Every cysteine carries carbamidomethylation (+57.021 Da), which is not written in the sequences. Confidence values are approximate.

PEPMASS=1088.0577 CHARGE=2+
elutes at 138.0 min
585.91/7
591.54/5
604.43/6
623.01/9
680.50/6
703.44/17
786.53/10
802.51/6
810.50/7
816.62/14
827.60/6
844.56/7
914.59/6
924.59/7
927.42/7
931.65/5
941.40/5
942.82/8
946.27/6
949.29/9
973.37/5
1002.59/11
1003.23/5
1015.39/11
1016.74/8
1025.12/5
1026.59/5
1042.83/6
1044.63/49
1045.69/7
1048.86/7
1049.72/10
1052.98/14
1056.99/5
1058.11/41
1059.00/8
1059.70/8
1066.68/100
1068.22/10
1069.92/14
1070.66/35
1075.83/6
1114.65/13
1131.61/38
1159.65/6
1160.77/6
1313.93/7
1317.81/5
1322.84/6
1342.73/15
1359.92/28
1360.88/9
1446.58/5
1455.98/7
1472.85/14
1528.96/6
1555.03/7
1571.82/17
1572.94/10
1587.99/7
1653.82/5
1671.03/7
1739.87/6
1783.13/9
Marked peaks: y6 604.43, y7 703.44, y8 816.62, y9 931.65, y10 1044.63, y11 1159.65, y12 1322.84, y16++ 946.27, y17++ 1002.59, b8 1131.61, b9++ 623.01, b11 1472.85, b12 1571.82, b12++ 786.53, b13 1671.03, y9-NH3 914.59, y10-H2O 1026.59, b8-NH3 1114.65, b10-NH3 1342.73, b13-NH3 1653.82, y10 isotope 1045.69, b12 isotope 1572.94
Assignment: (carb)-QLPWREYDIDIVVEATGK
Conf.: 75%
Runners-up: none

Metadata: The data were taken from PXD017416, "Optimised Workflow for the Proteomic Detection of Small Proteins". Sampled organism(s): Bacillus subtilis subsp. subtilis str. 168. Sample conditions: strain: 168 trp+; material: cells; extract: Lys-C digest; method: LTQ Orbitrap Elite, CID. MS2 fragmentation method: CID. Fragment masses are of low resolution, good to about 0.5 m/z.